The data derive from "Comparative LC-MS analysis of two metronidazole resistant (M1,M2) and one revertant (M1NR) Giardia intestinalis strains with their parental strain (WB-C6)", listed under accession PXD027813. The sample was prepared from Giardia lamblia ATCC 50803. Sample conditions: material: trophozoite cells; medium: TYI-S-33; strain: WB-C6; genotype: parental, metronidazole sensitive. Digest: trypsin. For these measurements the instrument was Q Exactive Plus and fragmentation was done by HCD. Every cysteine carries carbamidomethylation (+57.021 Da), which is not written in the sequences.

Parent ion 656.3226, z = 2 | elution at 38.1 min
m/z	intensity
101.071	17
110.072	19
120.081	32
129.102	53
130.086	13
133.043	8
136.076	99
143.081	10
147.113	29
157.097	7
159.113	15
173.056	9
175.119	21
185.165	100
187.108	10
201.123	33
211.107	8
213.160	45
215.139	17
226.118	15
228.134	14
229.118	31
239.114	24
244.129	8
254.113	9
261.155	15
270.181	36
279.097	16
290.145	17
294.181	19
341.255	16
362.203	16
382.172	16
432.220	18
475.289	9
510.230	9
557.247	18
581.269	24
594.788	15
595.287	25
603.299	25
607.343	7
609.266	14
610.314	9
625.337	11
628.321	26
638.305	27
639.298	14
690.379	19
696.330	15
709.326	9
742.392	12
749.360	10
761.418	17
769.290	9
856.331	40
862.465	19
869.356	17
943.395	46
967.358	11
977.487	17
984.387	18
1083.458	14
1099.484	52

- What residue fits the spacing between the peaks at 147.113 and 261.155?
  The gap equals 114.042 and corresponds to asparagine (N), which has a residue mass of 114.043.

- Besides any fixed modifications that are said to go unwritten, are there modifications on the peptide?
  Modifications to report: none.

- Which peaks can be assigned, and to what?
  [(129.102, "y1-H2O"), (130.086, "y1-NH3"), (133.043, "imm C(cam)"), (136.076, "imm Y"), (147.113, "y1"), (185.165, "a2"), (213.160, "b2"), (244.129, "y2-NH3"), (261.155, "y2"), (270.181, "b3"), (432.220, "y4"), (595.287, "y5"), (696.330, "y6"), (943.395, "y8"), (1099.484, "y10")]

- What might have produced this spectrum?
  LVGVSCTYGNNK
ID confidence: 99%
Likely also present: GDYDTASQLTNK (2+), giving b2 173.056, y3 362.203, y4 475.289, y6 690.379, y7 761.418, y8 862.465, y9 977.487